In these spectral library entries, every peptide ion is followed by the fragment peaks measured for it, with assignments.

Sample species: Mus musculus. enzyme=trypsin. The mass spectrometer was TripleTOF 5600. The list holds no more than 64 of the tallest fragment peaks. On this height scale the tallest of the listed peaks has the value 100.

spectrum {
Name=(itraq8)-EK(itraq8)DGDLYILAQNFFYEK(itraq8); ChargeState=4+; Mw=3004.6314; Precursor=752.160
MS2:
103.06;10
136.08;52 <immonium Y>
141.10;16
143.11;11
145.11;16
147.11;23
160.09;11
169.13;12
171.06;10
175.12;16
200.10;10
201.18;57
203.19;37
205.19;16
219.19;31
221.20;28
249.16;11
255.09;13
297.13;12
305.21;15 <tag ion>
323.22;13
404.27;17
418.29;10
434.24;10
451.31;43 <y1>
451.33;13
562.34;39 <y2-H2O>
577.30;17
577.33;43
580.35;24 <y2>
659.40;10
677.38;11
701.40;30
714.88;10
715.42;10
743.40;30
743.42;47 <y3>
743.44;12
771.93;47 <b8^2>
772.46;10
828.48;21 <b9^2>
850.43;10
865.52;10
869.54;11
890.48;27 <y4>
891.52;9
935.48;9
962.52;14
981.55;9
981.58;31 <b3>
1037.55;16 <y5>
1097.60;11
1126.56;13
1153.62;100 <b5>
1209.57;10
1266.71;72 <b6>
1266.77;10
1402.77;17
1429.77;99 <b7>
1430.81;31
1513.84;9
1542.81;24
1655.91;15 <b9>
1727.99;10
}
Reliability: 0.99

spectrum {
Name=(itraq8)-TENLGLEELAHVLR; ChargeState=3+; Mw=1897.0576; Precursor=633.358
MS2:
110.07;31 <immonium H>
141.10;20
143.10;13
143.11;17
145.11;16
147.11;16
155.08;14
159.09;14
171.06;20
175.12;21
175.12;25
201.18;35
203.18;23
205.19;21
209.10;33 <internal AH>
209.14;17
219.20;30
221.20;16
223.20;14
237.14;16 <internal HV>
253.08;67
254.16;19 <y4-NH3^2>
259.09;14 <internal EE>
288.21;23 <y2>
305.21;28
308.17;13 <internal AHV>
310.20;12
366.16;15
387.27;15 <y3>
388.24;21
388.26;15
388.28;13
406.25;20 <b1>
406.27;13
418.30;41
421.25;12
451.31;34
520.28;14
524.33;16 <y4>
524.34;26
531.39;19
535.30;30 <b2>
578.34;12 <y5-NH3>
595.37;50 <y5>
621.34;14 <a3>
648.36;15
649.31;20
649.35;100 <b3>
649.39;14
708.44;35 <y6>
718.47;14
762.42;30 <b4>
819.44;29 <b5>
819.47;60 <y7-H2O>
837.50;33 <y7>
848.46;14
932.54;30 <b6>
966.51;14
966.53;29 <y8>
966.55;13
1079.63;18 <y9>
1136.68;15
1137.66;14
1436.92;14
}
Reliability: 0.99

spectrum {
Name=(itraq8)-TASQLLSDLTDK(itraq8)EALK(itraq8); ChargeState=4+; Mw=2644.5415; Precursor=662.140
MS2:
110.07;28
136.07;11
141.09;17
143.10;23
143.11;10
145.10;10
145.11;13
147.11;20
158.09;10
159.10;14
160.09;14
162.10;11
171.06;36
175.12;19
201.12;14
201.18;68
203.18;26
203.19;10
219.19;39
221.19;14
233.13;11
235.12;13
251.15;12
305.21;32 <tag ion>
323.22;34
362.23;27
374.24;10 <y4-NH3^2>
388.25;20
403.25;10
406.26;24 <b1>
451.32;50 <y1>
459.28;13 <b2-H2O>
477.30;24 <b2>
485.25;24
499.28;13
499.30;14
505.30;18
522.31;33
546.32;46 <b3-H2O>
563.34;11
564.32;10
564.34;17 <b3>
564.41;26 <y2>
581.35;11
596.31;11
598.90;10 <y5^2>
631.37;13
635.40;16
635.44;22 <y3>
664.40;20 <a4>
674.38;28 <b4-H2O>
692.39;100 <b4>
692.42;13
746.47;10 <y4-H2O>
748.48;15
764.48;12 <y4>
805.46;40 <b5>
805.49;20
969.50;20
970.53;14
1066.56;22
1120.61;17 <b8>
1137.59;19
1728.00;17 <y10>
}
Reliability: 0.99

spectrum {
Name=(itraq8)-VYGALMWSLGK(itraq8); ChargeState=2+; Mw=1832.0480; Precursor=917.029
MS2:
141.10;26
147.11;28
201.18;29
203.19;39
219.19;32
221.20;19
297.20;13
305.21;22 <tag ion>
329.16;13
376.28;25 <a1>
404.26;28
404.28;100 <b1>
451.32;17 <y1>
490.27;10
508.34;35 <y2>
539.36;13 <a2>
541.29;9
564.41;9
567.34;22 <b2>
590.32;9
621.42;26 <y3>
624.36;32 <b3>
695.40;54 <b4>
708.46;25 <y4>
808.48;44 <b5>
808.53;20
809.47;17
894.53;39 <y5>
894.57;13
939.53;47 <b6>
962.54;10
991.49;10
996.54;10
1025.57;51 <y6>
1025.60;26
1125.60;30 <b7>
1138.66;32 <y7>
1194.61;16 <b8-H2O>
1212.68;22
1266.73;28 <y9>
1307.73;19 <b9-H2O>
1308.71;14
1325.74;14 <b9>
1382.74;10 <b10>
1411.81;10
1429.75;32
1429.81;44
1430.77;25
1472.75;9
}
Reliability: 0.99

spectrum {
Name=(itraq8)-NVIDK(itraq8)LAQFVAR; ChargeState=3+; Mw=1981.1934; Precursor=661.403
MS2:
110.08;29
136.08;14
141.10;36
143.10;19
143.11;19
145.10;36
147.11;34
159.11;23
160.09;18
163.11;21
171.06;13
175.12;53
200.10;14
201.18;100
203.19;54
219.19;53
221.20;25
255.09;14
280.17;14
305.21;27 <tag ion>
323.22;16
330.15;14
391.26;13 <a1>
418.29;29
419.25;93 <b1>
420.24;19
451.31;22
451.33;25
461.30;15
490.32;19
490.33;17 <a2>
518.32;47 <b2>
564.40;15
603.33;12 <y5-NH3>
620.33;21
629.36;15
676.39;12 <y9^2>
691.36;20
691.39;54 <y6>
746.42;31
746.44;19 <b4>
778.46;13
787.44;13 <y7-NH3>
804.46;32 <y7>
805.48;13
814.46;27
839.50;31
909.54;13
911.56;21
918.55;13
932.58;31
1072.64;13
1160.68;14
1178.72;13 <b5>
1236.76;30 <y8>
1258.73;17
1291.81;15 <b6>
1351.79;15 <y9>
1373.77;31
1373.83;13
1459.79;17
1463.88;16
1677.95;13
1678.05;24
}
Reliability: 0.99